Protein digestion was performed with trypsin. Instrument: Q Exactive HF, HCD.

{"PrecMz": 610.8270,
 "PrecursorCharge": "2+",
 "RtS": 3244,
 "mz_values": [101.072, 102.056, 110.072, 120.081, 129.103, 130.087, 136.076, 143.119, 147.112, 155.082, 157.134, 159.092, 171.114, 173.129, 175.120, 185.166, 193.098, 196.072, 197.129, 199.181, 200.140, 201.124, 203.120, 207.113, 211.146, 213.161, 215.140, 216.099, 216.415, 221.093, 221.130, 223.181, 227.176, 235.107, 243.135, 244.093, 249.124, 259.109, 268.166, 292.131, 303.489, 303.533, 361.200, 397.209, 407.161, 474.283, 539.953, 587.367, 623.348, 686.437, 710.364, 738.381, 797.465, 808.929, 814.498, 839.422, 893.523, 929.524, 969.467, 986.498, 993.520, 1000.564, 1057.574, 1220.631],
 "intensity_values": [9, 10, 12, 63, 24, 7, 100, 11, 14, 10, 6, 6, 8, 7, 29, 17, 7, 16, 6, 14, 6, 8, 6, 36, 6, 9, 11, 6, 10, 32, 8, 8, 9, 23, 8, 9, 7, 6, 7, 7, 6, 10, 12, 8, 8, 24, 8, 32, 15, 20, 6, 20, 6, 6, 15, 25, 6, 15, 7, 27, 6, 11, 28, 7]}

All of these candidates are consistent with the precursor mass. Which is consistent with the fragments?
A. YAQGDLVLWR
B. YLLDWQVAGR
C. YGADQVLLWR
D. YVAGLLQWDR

Answer: C (YGADQVLLWR).

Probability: 99%
Identified fragments:
mz,ion
101.07,Imm-Q
136.08,Imm-Y
159.09,Imm-W
175.12,y1
193.10,a2
221.09,b2
244.09,int(GAD)
292.13,b3
361.20,y2
407.16,b4
474.28,y3
587.37,y4
686.44,y5
797.47,y6-NH3
814.50,y6
929.52,y7
1000.56,y8
1057.57,y9